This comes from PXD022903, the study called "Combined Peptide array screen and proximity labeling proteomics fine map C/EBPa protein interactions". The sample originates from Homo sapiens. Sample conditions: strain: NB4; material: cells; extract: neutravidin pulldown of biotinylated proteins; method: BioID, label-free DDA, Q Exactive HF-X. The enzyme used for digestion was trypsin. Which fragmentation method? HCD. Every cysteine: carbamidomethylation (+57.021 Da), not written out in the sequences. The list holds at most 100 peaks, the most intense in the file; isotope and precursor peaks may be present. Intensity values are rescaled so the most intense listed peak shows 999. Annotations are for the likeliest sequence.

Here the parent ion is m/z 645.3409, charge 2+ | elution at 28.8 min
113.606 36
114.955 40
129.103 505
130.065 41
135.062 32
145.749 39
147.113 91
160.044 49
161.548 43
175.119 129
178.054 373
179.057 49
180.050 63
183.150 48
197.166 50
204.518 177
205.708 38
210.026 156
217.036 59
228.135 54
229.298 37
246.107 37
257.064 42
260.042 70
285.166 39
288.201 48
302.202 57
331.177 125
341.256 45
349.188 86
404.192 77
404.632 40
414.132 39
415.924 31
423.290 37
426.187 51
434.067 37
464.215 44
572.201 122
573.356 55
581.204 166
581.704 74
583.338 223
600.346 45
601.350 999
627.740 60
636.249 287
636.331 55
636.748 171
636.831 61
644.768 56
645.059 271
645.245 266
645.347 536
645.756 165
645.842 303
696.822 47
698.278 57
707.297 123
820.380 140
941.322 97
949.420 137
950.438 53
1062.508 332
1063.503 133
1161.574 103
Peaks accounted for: 175.119 -> y1; 341.256 -> b3; 404.192 -> y3; 636.331 -> precursor-H2O++; 636.831 -> precursor-NH3++; 707.297 -> y6; 820.380 -> y7; 949.420 -> y8; 1062.508 -> y9; 1063.503 -> y9 13C; 1161.574 -> y10
Interpretation: KVLELTSDNDR
Match confidence: 0.99
Mods: none
Error: +3.8 ppm
Bonds covered: 7 of 10
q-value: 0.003
Organism: Homo sapiens
Specificity: one end was not made by the enzyme
Order not shown by the fragments: T6-D8, N9-D10